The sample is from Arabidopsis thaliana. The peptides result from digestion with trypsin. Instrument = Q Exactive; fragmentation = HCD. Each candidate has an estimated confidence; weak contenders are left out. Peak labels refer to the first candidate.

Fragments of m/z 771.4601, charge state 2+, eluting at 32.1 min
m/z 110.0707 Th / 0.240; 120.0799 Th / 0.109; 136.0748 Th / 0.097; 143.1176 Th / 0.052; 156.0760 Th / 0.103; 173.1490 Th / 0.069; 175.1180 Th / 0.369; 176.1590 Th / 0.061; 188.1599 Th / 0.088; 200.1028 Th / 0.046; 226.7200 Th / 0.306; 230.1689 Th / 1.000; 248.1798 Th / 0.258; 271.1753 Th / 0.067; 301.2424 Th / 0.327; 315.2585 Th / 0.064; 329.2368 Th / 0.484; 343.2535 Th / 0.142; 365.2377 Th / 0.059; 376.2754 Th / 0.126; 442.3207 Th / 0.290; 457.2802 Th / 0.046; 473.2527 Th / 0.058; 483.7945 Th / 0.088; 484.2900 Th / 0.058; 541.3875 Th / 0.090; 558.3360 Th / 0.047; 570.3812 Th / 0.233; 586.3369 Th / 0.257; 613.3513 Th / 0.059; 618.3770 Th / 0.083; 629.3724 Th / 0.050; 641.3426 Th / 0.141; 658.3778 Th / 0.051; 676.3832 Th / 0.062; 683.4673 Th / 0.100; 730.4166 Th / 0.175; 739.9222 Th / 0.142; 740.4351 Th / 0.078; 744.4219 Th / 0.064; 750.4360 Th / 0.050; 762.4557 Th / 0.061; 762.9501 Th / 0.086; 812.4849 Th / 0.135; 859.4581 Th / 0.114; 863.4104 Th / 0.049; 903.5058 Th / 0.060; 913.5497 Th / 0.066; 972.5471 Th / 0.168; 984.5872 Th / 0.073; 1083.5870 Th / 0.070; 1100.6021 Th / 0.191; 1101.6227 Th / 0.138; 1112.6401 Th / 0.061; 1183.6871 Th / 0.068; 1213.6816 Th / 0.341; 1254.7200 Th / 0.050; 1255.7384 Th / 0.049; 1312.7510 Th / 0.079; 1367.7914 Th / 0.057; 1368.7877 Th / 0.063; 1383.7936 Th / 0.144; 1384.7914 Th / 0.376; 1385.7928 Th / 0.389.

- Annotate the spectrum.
  175.12: y1 +R | 558.34: y6 | 629.37: y7 +A | 730.42: y8 +T | 859.46: y9 +E | 972.55: y10 +L | 1100.60: y11 +Q | 1213.68: y12 +L | 329.24: b1 +[TMT6plex]-V | 442.32: b2 +L | 570.38: b3 +Q | 683.47: b4 +L | 913.55: b6 +ET | 984.59: b7 +A | 1112.64: b9 +AG | 1183.69: b10 +A | 1254.72: b11 +A | 1367.79: b12 +I | 271.18: y2-NH3 | 301.24: a1 | 762.46: precursor-H2O++ | 762.95: precursor-NH3++ | 200.10: int AAG | 230.17: cleaved tag | 1101.62: y11 isotope | 1255.74: b11 isotope | 1368.79: b12 isotope

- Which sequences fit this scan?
  [TMT6plex]-VLQLETAAGAAIR (99%)